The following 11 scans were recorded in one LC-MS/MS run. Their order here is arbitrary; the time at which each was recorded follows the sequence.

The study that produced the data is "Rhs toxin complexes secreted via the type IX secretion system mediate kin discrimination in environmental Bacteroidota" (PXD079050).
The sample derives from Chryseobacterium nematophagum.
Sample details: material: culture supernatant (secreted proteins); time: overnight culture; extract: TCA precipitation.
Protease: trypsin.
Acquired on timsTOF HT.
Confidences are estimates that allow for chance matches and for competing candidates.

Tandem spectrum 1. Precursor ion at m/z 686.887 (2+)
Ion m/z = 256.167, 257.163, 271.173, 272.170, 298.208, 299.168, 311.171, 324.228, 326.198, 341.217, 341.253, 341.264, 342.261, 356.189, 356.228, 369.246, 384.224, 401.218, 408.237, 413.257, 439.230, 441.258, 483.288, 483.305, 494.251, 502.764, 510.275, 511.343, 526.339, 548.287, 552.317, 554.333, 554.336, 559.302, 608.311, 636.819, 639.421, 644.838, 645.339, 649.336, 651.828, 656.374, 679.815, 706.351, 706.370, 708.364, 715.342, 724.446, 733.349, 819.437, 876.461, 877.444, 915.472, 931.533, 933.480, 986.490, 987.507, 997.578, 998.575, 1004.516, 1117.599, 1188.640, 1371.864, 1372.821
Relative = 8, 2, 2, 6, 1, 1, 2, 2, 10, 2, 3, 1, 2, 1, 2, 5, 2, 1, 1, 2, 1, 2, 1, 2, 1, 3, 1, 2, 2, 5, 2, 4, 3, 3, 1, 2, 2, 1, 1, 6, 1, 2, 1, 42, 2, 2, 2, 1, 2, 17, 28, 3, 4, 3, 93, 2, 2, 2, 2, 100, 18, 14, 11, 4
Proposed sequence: AIAIAGGLGTFEPR
Estimated probability: 0.99
Competing matches: none
Fragment annotation:
ion	m/z
y2	272.170
y3	401.218
y4	548.287
y5	649.336
y6	706.351
y7	819.437
y8	876.461
y9	933.480
y10	1004.516
y10++	502.764
y11	1117.599
y11++	559.302
y12	1188.640
b3	256.167
b4	369.246
b7	554.333
b9	724.446
y9-H2O	915.472
y10-H2O	986.490
y10-NH3	987.507
y10-NH3++	494.251
a4	341.253
a7	526.339
RT (min): 46.8

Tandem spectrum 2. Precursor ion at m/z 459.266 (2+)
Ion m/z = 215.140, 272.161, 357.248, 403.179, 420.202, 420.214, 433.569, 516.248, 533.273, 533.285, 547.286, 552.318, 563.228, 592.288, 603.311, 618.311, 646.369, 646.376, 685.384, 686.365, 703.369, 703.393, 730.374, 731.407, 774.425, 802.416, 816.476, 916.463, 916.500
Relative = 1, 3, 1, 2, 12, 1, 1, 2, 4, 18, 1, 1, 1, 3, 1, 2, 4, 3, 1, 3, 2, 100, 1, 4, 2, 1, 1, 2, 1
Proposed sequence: TIGIIGMGR
Estimated probability: 0.99
Competing matches: none
Fragment annotation:
ion	m/z
y4	420.202
y5	533.285
y6	646.369
y7	703.393
y8	816.476
b2	215.140
b3	272.161
y4-NH3	403.179
y7-NH3	686.365
RT (min): 38.9

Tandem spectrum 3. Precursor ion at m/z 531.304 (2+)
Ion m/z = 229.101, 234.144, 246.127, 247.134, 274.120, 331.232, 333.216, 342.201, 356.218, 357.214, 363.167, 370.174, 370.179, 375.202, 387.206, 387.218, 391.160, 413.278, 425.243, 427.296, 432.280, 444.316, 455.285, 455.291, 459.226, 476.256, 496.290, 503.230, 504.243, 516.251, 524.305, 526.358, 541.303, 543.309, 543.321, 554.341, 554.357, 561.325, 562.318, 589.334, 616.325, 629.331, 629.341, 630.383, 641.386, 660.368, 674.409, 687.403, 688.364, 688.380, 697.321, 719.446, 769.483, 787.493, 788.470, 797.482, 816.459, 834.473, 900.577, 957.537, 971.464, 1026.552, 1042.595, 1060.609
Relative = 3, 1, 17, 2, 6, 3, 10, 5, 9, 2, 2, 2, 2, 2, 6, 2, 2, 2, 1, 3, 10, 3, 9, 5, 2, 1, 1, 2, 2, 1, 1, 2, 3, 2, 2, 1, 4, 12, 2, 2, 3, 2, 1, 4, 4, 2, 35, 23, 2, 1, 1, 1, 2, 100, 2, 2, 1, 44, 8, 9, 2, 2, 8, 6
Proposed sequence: NLFGGELLAK
Estimated probability: 0.99
Competing matches: none
Fragment annotation:
ion	m/z
y3	331.232
y4	444.316
y6	630.383
y7	687.403
y8	834.473
b3	375.202
y4-NH3	427.296
y8-H2O	816.459
Apparently also in the isolation window: C[+57.0215]ILLEVVSK/2 at m/z 530.81, with y2 234.144, b2 274.120, y3 333.216, b3 387.206, y4 432.280, y5 561.325, b5 629.331, y6 674.409, y7 787.493, y8 900.577
RT (min): 45.0

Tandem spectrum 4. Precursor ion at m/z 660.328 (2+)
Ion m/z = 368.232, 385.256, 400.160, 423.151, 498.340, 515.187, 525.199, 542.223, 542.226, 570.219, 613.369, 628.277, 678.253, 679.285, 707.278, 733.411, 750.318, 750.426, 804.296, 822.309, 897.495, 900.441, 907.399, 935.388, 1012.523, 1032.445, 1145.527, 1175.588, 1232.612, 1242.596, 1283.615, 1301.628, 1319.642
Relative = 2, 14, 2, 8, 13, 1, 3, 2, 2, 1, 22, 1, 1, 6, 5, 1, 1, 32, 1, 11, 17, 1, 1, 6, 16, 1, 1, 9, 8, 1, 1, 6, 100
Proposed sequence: SGYDFHDIPLR
Estimated probability: 0.99
Competing matches: none
Fragment annotation:
ion	m/z
y3	385.256
y4	498.340
y5	613.369
y6	750.426
y7	897.495
y8	1012.523
y9	1175.588
y10	1232.612
b4	423.151
b5	570.219
b6	707.278
b7	822.309
b8	935.388
b9	1032.445
b10	1145.527
y3-NH3	368.232
b7-H2O	804.296
a5	542.226
a6	679.285
a8	907.399
precursor	1319.642
internal DFH	400.160
internal DFHD	515.187
RT (min): 38.5

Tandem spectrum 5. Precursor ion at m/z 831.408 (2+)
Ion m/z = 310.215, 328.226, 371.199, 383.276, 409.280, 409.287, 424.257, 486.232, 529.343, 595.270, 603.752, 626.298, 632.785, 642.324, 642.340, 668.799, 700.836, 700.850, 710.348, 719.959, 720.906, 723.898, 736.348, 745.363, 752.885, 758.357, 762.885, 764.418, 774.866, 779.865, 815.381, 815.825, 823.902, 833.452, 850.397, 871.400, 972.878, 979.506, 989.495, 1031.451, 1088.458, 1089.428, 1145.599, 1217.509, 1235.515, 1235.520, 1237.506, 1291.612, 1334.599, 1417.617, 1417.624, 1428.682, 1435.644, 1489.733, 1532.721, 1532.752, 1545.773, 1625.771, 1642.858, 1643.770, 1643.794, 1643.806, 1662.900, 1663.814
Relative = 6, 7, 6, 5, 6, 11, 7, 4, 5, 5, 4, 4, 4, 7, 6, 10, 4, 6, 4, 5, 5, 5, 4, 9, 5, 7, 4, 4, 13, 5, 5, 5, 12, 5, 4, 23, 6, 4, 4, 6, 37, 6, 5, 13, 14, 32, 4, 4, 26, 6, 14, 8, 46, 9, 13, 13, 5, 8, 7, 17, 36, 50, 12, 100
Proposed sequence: LITVFGC[+57.0215]GGDRDHSK
Estimated probability: 0.99
Competing matches: none
Fragment annotation:
ion	m/z
y3	371.199
y4	486.232
y5	642.324
y8	871.400
y9	1031.451
y10	1088.458
y11	1235.520
y12	1334.599
y13	1435.644
y14++	774.866
b3	328.226
b12	1291.612
b13	1428.682
b14++	758.357
y11-H2O	1217.509
y13-H2O	1417.624
b3-H2O	310.215
b4-H2O	409.280
RT (min): 30.4

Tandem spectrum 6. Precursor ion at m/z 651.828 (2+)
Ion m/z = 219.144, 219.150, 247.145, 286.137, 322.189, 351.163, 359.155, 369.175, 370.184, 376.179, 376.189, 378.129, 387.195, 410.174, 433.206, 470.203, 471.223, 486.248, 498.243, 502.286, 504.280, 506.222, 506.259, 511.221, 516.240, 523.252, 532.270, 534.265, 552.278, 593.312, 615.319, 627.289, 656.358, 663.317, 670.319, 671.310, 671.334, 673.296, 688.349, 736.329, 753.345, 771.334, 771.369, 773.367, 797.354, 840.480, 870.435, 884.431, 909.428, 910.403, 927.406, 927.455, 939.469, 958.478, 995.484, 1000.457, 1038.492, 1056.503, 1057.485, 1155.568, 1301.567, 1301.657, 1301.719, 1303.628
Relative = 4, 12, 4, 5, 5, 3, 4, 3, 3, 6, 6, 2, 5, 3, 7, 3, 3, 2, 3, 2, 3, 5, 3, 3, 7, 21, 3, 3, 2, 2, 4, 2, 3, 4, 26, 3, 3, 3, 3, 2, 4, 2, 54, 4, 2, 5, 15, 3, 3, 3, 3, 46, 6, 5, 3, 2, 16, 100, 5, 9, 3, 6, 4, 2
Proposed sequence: FVEGVTFFDNK
Estimated probability: 0.99
Competing matches: none
Fragment annotation:
ion	m/z
y3	376.179
y4	523.252
y5	670.319
y6	771.369
y7	870.435
y9	1056.503
y10	1155.568
b2	247.145
b3	376.189
b4	433.206
b5	532.270
b8	927.455
y3-NH3	359.155
y4-NH3	506.222
y6-H2O	753.345
y9-H2O	1038.492
b6-H2O	615.319
a2	219.150
a5	504.280
internal FFD	410.174
internal TFFD	511.221
RT (min): 45.2

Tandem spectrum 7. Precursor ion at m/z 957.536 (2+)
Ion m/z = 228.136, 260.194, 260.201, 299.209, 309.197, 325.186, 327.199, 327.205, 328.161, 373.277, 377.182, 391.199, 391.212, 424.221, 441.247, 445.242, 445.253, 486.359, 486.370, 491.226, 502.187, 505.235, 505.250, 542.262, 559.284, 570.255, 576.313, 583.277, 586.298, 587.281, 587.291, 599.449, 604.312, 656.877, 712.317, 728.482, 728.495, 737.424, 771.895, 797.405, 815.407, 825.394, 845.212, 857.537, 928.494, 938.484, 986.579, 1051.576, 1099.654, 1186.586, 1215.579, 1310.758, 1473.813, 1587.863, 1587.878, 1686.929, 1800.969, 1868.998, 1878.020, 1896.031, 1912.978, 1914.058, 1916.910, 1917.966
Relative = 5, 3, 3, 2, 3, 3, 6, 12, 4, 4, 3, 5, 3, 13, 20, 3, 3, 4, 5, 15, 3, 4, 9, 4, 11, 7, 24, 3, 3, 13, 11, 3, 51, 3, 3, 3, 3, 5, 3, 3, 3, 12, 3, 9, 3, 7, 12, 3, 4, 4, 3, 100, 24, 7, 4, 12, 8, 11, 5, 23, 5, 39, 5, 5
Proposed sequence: INVNYPNLEEEILIIK
Estimated probability: 0.99
Competing matches: none
Fragment annotation:
ion	m/z
y2	260.194
y3	373.277
y4	486.370
y5	599.449
y6	728.495
y7	857.537
y8	986.579
y9	1099.654
y11	1310.758
y12	1473.813
y12++	737.424
y13	1587.863
y14	1686.929
y15	1800.969
b2	228.136
b3	327.205
b4	441.247
b5	604.312
b7	815.407
b8	928.494
b10	1186.586
b3-H2O	309.197
b4-NH3	424.221
b5-H2O	586.298
b5-NH3	587.281
b7-H2O	797.405
a3	299.209
a5	576.313
precursor	1914.058
internal PNL	325.186
internal NVN	328.161
internal VNY	377.182
internal NVNY	491.226
internal PNLEE	583.277
internal PNLEEE	712.317
RT (min): 59.3

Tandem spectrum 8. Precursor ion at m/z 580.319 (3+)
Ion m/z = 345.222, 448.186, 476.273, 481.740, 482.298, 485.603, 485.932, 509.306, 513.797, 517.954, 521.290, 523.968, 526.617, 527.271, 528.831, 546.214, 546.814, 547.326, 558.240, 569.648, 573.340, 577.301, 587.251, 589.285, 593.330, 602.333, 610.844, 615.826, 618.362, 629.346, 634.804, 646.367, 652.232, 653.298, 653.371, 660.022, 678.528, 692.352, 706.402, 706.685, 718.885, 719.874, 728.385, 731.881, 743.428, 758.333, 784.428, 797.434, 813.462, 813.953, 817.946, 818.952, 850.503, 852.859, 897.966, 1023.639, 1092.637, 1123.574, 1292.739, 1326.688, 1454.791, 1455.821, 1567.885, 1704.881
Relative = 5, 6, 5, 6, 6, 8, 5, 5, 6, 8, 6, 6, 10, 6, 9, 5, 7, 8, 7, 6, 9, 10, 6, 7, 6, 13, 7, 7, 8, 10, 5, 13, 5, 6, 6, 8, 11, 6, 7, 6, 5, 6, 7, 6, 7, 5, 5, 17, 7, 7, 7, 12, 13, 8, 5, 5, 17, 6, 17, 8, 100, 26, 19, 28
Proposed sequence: NGIYAQELDKIFLSK
Estimated probability: 0.99
Competing matches: none
Fragment annotation:
ion	m/z
y7	850.503
y8++	482.298
y9	1092.637
y9++	546.814
y10++	610.844
y11++	646.367
y12	1454.791
y12+++	485.603
y13	1567.885
y13++	784.428
y10-NH3++	602.333
y12-H2O++	718.885
b7-H2O	758.333
RT (min): 50.9

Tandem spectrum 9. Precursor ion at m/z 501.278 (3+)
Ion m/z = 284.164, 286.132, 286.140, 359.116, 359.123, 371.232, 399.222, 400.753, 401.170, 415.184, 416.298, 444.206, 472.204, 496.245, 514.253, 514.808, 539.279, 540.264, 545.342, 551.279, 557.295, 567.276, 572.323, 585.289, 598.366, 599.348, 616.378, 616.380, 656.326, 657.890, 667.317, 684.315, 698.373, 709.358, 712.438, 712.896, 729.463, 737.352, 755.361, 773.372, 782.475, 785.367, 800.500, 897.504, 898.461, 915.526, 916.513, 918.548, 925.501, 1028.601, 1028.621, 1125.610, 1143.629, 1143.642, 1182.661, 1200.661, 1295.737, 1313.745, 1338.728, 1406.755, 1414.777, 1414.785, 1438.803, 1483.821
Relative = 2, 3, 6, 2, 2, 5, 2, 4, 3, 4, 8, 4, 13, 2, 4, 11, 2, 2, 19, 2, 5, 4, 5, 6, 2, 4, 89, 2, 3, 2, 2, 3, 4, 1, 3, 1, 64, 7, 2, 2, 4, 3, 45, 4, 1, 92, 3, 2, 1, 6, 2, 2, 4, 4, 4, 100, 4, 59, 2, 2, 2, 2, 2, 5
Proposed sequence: STLGDIDALAELKR
Estimated probability: 0.99
Competing matches: none
Fragment annotation:
ion	m/z
y3	416.298
y4	545.342
y5	616.378
y6	729.463
y7	800.500
y7++	400.753
y8	915.526
y9	1028.601
y9++	514.808
y10	1143.642
y10++	572.323
y11	1200.661
y12	1313.745
y13	1414.785
b8	773.372
y5-H2O	598.366
y5-NH3	599.348
y6-NH3	712.438
y12-H2O	1295.737
b3-H2O	284.164
b7-H2O	684.315
b8-H2O	755.361
internal LGD	286.140
internal ELK	371.232
internal LGDI	399.222
internal GDID	401.170
internal DIDA	415.184
RT (min): 44.6

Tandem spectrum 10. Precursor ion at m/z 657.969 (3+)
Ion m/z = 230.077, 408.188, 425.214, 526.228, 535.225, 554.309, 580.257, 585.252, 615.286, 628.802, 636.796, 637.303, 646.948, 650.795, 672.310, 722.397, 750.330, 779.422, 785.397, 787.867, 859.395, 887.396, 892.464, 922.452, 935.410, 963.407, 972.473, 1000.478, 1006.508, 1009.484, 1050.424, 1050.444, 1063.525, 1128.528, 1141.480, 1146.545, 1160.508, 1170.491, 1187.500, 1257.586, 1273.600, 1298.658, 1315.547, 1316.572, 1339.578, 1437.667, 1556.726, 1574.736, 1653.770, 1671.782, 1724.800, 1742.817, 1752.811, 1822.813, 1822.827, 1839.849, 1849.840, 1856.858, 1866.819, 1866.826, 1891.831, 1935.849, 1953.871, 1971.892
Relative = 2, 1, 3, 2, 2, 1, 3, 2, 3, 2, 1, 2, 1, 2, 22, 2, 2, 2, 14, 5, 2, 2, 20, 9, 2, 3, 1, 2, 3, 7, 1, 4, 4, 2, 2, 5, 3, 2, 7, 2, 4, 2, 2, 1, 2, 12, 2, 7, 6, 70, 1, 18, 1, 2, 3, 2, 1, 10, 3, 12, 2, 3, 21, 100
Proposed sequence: DNAPHYQHSHIGYNYR
Estimated probability: 0.99
Competing matches: none
Fragment annotation:
ion	m/z
y4	615.286
y5	672.310
y6	785.397
y7	922.452
y8	1009.484
y9	1146.545
y11	1437.667
y12	1574.736
y12++	787.867
y13	1671.782
y14	1742.817
y15	1856.858
b2	230.077
b5	535.225
b8	963.407
b9	1050.444
b10	1187.500
b11++	650.795
y9-H2O	1128.528
y10-NH3	1257.586
y10-H2O++	628.802
y12-H2O	1556.726
y13-H2O	1653.770
y14-H2O	1724.800
y15-NH3	1839.849
b10-H2O++	585.252
a8	935.410
precursor	1971.892
internal PHYQHS	750.330
RT (min): 21.9

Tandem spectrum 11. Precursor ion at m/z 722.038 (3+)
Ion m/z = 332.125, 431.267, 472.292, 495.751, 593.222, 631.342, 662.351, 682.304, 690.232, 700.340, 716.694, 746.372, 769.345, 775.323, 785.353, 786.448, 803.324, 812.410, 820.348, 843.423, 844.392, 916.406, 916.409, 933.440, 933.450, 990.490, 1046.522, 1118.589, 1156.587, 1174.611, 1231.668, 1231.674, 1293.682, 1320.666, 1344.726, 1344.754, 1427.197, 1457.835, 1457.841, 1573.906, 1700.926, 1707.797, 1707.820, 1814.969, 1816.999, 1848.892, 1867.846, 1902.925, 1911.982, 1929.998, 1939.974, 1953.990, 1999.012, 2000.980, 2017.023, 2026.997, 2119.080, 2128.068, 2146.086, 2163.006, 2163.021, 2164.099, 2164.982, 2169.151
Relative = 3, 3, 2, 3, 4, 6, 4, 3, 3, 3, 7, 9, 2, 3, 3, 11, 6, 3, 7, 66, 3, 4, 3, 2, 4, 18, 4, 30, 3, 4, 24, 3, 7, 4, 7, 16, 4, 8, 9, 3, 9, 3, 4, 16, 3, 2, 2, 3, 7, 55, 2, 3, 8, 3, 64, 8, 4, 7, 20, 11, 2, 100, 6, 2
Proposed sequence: FSDNENLIIKFPDAEGNIK
Estimated probability: 0.99
Competing matches: none
Fragment annotation:
ion	m/z
y4	431.267
y6	631.342
y7	746.372
y8	843.423
y9	990.490
y9++	495.751
y10	1118.589
y11	1231.668
y12	1344.754
y13	1457.835
y14++	786.448
y15	1700.926
y16	1814.969
y17	1929.998
y18	2017.023
b5	593.222
b7	820.348
b8	933.440
b9	1046.522
b10	1174.611
y17-H2O	1911.982
y18-H2O	1999.012
b3-H2O	332.125
b6-NH3	690.232
b7-NH3	803.324
b8-NH3	916.406
b18-NH3	2000.980
precursor	2164.099
RT (min): 47.0